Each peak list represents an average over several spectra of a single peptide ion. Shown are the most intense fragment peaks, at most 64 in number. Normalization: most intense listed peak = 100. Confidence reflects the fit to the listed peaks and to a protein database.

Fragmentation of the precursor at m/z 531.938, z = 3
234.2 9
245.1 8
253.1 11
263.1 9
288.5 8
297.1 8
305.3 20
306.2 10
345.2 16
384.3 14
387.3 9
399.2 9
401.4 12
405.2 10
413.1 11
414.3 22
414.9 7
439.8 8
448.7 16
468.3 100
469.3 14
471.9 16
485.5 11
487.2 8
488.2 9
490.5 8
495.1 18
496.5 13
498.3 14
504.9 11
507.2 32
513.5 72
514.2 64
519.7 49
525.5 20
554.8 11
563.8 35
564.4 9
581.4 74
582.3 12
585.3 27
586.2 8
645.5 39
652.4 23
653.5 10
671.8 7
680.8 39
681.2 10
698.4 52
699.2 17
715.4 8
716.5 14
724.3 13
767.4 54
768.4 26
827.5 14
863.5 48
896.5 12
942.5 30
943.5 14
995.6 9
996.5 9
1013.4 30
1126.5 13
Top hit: QLIDDLEDALYASK
Probability correct: 99%
Taxon: Schizosaccharomyces pombe | Stretches of unproven order: Q1-D5, S13-K14
Fragment annotation: [(234.2, "y2"), (305.3, "y3"), (384.3, "y7^2+"), (405.2, "b7-H2O^2+"), (414.3, "b7^2+"), (448.7, "y8^2+"), (468.3, "y4"), (469.3, "y4 iso1"), (471.9, "b8^2+"), (498.3, "b9-H2O^2+"), (507.2, "b9^2+"), (563.8, "b10^2+"), (581.4, "y5"), (582.3, "y5 iso1"), (585.3, "b5"), (586.2, "b5 iso1"), (645.5, "b11^2+"), (652.4, "y6"), (653.5, "y6 iso1"), (671.8, "b12-H2O^2+"), (680.8, "b12^2+"), (698.4, "b6"), (715.4, "b13-H2O^2+"), (724.3, "b13^2+ or y13-H2O^2+"), (767.4, "y7"), (768.4, "y7 iso1"), (827.5, "b7"), (896.5, "y8"), (942.5, "b8"), (943.5, "b8 iso1"), (1126.5, "b10")]

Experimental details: Sample organism: Schizosaccharomyces pombe. The experiment used CID for fragmentation. Expect fragment mass errors of up to 0.5 m/z.